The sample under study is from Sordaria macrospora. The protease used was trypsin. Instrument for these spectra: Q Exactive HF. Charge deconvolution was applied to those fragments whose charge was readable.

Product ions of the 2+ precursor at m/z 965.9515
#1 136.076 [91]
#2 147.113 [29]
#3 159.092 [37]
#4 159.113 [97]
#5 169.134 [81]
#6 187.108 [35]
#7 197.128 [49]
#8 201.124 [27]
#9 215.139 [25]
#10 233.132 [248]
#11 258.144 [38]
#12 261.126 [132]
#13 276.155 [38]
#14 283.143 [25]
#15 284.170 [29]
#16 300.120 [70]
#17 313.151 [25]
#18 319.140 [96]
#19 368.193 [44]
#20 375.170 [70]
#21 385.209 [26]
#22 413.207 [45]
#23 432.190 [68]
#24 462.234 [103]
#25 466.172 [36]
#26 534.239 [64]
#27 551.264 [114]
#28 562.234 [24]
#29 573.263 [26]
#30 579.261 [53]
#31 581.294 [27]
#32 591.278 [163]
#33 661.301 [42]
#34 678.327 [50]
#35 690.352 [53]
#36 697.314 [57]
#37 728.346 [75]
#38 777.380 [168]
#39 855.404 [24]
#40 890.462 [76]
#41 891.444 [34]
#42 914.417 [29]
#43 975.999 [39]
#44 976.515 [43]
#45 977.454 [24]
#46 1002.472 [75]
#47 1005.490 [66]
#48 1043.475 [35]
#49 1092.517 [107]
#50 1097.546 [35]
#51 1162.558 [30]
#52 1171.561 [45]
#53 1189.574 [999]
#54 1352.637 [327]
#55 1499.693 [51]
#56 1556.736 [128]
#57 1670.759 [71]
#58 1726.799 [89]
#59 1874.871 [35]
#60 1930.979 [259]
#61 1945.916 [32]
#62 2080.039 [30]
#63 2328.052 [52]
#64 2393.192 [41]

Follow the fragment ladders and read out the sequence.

From precursor m/z 965.9515 and charge 2+, the neutral mass comes to 1929.888 Da.

For the y series, read from the C-terminus and start from water plus a proton (19.018):
y1 147.113: +128.095 = K
y2 276.155: +129.042 = E
y3 462.234: +186.079 = W
y4 591.278: +129.044 = E
y5 690.352: +99.074 = V
y6 777.380: +87.028 = S
y7 890.462: +113.082 = L/I
y8 1005.490: +115.028 = D
y9 1092.517: +87.027 = S
y10 1189.574: +97.057 = P
y11 1352.637: +163.063 = Y
y12 1499.693: +147.056 = F
y14 1670.759: +171.066 = a gap that could be G + N
Subtracting the last y ion from MH+: 260.14 = a gap that could be F + L/I, or L/I + M(+15.99)

b ladder (N-terminus first), start = proton (1.007):
b2 261.126: +260.119 = a gap that could be L/I + M(+15.99), or P + Y
b3 375.170: +114.044 = N
b4 432.190: +57.020 = G
b5 579.261: +147.071 = F

Putting the steps together: [260.119]NGFYPSDLSVEWEK. This is not a full sequence. L is written for L/I.

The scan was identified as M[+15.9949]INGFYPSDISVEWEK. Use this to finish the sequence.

- M[+15.9949]I: calculated 260.119, observed 260.119
Calculated mass 1929.882 Da; observed 1929.888 Da.

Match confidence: very strong, 99%
Marked peaks: y10 (1189.57); y11 (1352.64); a2 (233.13); y6 (777.38); y4 (591.28); b2 (261.13); y13 (1556.74); a5 (551.26); y9 (1092.52); y3 (462.23); SV-CO internal (159.11); NGF internal (319.14); imm Y (136.08); y7 (890.46); y14 (1670.76); b3 (375.17); PSD internal (300.12); b4 (432.19); y8 (1005.49); y5 (690.35); b5 (579.26); y12 (1499.69); b6-CH4SO (678.33); b2-CH4SO (197.13); y10-H2O (1171.56); b4-CH4SO (368.19); y2 (276.16); y2-H2O (258.14); imm W (159.09); SV internal (187.11); y1 (147.11); IS internal (201.12); y4-H2O (573.26); b5-NH3 (562.23)